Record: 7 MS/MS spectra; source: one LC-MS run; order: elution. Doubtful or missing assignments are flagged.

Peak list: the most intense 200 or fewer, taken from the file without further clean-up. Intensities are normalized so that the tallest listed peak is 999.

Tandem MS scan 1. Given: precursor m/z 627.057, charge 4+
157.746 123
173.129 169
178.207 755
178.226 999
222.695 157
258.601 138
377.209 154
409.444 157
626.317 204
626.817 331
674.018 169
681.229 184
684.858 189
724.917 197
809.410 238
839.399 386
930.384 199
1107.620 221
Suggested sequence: FTNC(+57.02)TC(+57.02)C(+57.02)IVK(+114.04)PHAVSEGLLGK
Estimated probability: 40%
Other contenders: FTNC(+57.02)TC(+57.02)C(+57.02)IVKPHAVSEGLLGK(+114.04) (5%)
The fragments leave the site open.
What each peak is (top candidate): 1107.620 y11; 724.917 y13++

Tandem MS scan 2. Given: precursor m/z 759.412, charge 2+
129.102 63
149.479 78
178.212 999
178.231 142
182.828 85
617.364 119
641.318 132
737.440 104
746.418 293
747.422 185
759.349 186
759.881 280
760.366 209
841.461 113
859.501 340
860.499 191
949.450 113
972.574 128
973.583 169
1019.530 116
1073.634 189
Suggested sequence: LSDETLLEISK(+114.04)R
Estimated probability: 90%
Other contenders: none
Modifications: a diglycine remnant of ubiquitin on K11
Calculated mass: 1516.8097 Da
Protein: Hexokinase-2 (HK2, P52789)
Residues: 31-42
Protein's organism: Homo sapiens
What each peak is: 746.418 y5; 859.501 y6; 1073.634 y8; 641.318 b6-H2O; 747.422 y5 13C; 860.499 y6 13C

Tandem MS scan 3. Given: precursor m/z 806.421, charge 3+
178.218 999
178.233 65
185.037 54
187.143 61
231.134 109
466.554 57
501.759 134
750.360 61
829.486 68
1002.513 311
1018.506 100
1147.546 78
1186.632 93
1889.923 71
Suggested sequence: unknown

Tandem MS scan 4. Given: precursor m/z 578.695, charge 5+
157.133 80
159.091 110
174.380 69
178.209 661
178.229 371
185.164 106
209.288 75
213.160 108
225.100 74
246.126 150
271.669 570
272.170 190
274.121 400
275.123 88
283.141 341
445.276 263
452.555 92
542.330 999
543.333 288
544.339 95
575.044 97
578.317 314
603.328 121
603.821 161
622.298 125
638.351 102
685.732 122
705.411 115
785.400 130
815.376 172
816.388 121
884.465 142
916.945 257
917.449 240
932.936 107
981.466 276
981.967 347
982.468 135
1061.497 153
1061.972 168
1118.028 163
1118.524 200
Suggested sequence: LC(+57.02)YSSDHEK(+114.04)LKPQYLEELPGQLK
Estimated probability: 35%
Other contenders: LC(+57.02)YSSDHEKLK(+114.04)PQYLEELPGQLK (25%)
The fragments leave the site open.
What each peak is (top candidate): 445.276 y4; 542.330 y5; 271.669 y5++; 274.121 b2; 1118.028 b17++; 246.126 a2; 283.141 internal PGQ; 272.170 y5++ 13C; 275.123 b2 13C; 543.333 y5 13C; 544.339 y5 13C2; 1118.524 b17++ 13C

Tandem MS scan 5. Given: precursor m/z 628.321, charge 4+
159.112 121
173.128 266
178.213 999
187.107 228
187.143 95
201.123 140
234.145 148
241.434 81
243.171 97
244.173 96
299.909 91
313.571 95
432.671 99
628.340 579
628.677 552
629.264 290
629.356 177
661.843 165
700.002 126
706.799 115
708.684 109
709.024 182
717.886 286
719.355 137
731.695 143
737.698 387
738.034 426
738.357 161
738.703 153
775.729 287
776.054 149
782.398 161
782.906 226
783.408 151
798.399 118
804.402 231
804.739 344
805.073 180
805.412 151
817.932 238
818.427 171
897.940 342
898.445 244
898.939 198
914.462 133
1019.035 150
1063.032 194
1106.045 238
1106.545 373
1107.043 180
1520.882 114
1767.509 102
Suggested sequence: VSLSSK(+114.04)C(+57.02)AEIDREMISSLGVSK
Estimated probability: 90%
Other contenders: none
Modifications: a diglycine remnant of ubiquitin on K6 and carbamidomethylation on C7
Calculated mass: 2509.2516 Da
Protein: DNA repair protein RAD50 (RAD50, Q92878)
Residues: 127-148
Protein's organism: Homo sapiens
What each peak is: 234.145 y2; 717.886 y13++; 782.398 y14++; 817.932 y15++; 897.940 y16++; 708.684 y18+++; 1106.045 y19++; 737.698 y19+++; 804.402 y21+++; 187.107 b2; 159.112 a2; 709.024 y18+++ 13C; 738.034 y19+++ 13C; 782.906 y14++ 13C; 783.408 y14++ 13C2; 804.739 y21+++ 13C; 805.073 y21+++ 13C2; 805.412 y21+++ 13C3; 818.427 y15++ 13C; 898.445 y16++ 13C; 898.939 y16++ 13C2; 1106.545 y19++ 13C; 1107.043 y19++ 13C2

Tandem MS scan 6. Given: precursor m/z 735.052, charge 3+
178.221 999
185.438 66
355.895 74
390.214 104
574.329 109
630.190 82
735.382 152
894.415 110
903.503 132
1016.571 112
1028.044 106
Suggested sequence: MDKVGDALEEVLSK(+114.04)ALSQR
Estimated probability: 60%
Other contenders: none
What each peak is: 390.214 y3; 574.329 y5; 903.503 y7; 1016.571 y8; 1028.044 y18-NH3++

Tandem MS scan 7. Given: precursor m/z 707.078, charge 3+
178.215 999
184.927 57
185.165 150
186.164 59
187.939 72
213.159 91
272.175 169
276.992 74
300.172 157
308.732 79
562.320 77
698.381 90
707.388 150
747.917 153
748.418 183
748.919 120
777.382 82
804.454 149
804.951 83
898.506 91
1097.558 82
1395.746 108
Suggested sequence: VLLWLVGLQNVFSHQLPR
Estimated probability: 90%
Other contenders: none
Modifications: none
Calculated mass: 2118.2102 Da
Protein: Histone acetyltransferase KAT2A (KAT2A, Q92830)
Residues: 516-533
Protein's organism: Homo sapiens
What each peak is: 272.175 y2; 1395.746 y12; 698.381 y12++; 747.917 y13++; 804.454 y14++; 213.159 b2; 185.165 a2; 748.418 y13++ 13C; 748.919 y13++ 13C2; 804.951 y14++ 13C

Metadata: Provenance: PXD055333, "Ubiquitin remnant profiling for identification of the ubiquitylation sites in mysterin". Sampled organism(s): Homo sapiens. Conditions of this sample: strain: HEK293T; material: cells; extract: K-ε-GG ubiquitin remnant peptide enrichment. Protein cleavage by trypsin. Peptides were fragmented with HCD and the spectra were recorded on Orbitrap Fusion Lumos.